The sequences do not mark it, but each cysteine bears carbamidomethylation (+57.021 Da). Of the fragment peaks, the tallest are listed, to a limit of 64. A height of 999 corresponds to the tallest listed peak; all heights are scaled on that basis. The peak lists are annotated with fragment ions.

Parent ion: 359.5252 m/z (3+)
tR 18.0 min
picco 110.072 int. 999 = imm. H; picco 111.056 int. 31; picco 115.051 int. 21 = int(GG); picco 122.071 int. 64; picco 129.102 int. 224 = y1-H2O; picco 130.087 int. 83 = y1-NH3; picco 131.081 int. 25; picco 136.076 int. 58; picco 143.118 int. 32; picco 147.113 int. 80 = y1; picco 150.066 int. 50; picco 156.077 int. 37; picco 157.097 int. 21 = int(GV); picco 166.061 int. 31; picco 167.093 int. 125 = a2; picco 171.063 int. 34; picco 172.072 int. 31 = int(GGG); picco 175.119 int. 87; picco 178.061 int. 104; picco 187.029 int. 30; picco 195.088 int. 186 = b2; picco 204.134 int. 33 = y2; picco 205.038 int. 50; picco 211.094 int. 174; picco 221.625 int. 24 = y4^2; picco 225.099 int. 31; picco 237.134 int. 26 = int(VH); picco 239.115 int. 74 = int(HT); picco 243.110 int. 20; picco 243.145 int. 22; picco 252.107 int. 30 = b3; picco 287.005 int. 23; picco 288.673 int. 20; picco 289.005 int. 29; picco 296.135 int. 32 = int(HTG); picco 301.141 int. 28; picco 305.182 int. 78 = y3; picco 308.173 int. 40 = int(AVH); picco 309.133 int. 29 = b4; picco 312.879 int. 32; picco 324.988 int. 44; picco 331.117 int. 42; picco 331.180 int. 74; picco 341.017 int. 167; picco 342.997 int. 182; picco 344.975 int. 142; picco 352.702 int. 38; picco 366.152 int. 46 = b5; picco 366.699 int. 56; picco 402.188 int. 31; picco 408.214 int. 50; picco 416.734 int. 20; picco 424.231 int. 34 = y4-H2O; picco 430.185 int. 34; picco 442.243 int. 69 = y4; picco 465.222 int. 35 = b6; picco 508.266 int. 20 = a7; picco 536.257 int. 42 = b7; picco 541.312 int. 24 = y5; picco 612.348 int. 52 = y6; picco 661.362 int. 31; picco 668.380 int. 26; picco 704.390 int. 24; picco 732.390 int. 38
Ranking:
#1 GHGGGVAVHTGK: confident, 99%
Mods: none | Mass error: +1.4 ppm | Matched intensity: 55% | Cleavages seen: 10 of 11 | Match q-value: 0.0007 | Measured neutral mass: 1075.554 Da | Order taken from the database: G1-H2

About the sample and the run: Sample origin: Arabidopsis thaliana. The sample: genotype: FER-GFP transgenic; treatment: FER-GFP pull-down. The proteins were cleaved with trypsin. Recorded with HCD fragmentation (instrument: Q Exactive Plus).